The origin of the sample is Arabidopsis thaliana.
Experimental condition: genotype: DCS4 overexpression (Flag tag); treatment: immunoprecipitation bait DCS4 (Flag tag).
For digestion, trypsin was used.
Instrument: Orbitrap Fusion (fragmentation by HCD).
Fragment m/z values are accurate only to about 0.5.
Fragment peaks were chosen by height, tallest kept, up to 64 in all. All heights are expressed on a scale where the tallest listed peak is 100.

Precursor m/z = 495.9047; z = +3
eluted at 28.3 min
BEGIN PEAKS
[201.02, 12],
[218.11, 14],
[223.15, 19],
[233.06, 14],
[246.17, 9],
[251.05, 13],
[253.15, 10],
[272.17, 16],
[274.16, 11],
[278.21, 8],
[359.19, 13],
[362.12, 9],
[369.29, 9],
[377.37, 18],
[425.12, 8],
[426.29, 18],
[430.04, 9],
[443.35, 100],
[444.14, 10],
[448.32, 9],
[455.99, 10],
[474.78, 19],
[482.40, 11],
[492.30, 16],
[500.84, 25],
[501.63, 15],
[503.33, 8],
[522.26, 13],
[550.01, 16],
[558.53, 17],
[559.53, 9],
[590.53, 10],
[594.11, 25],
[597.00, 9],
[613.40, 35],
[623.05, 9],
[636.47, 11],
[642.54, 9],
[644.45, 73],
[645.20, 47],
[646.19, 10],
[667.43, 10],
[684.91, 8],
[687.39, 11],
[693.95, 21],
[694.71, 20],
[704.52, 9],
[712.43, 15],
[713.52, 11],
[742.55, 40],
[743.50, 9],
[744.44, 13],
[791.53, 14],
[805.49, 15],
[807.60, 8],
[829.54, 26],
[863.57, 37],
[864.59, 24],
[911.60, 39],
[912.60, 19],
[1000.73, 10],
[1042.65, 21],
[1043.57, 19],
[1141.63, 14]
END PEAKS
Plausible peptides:
  VVTADHGNAEDMVK: 0.99
Modifications: none; Calculated monoisotopic mass: 1484.6929 Da; Precursor mass error: -0.5 ppm; Explained intensity: 24%; Bonds covered: 9 of 13; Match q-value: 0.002; Observed mass: 1484.692 Da; Termini: one end was not made by the enzyme; Residues whose order the peaks leave open: G7-E10, V13-K14
Labelled peaks: y12^2+ (644.45) | y8 (863.57) | y9^2+ (500.84) | y11^2+ (594.11) | y8 isotope (864.59) | y13^2+ (693.95) | y3 (377.37) | y10^2+ (558.53) | y4 (492.30) | y9 (1000.73) | y2 (246.17)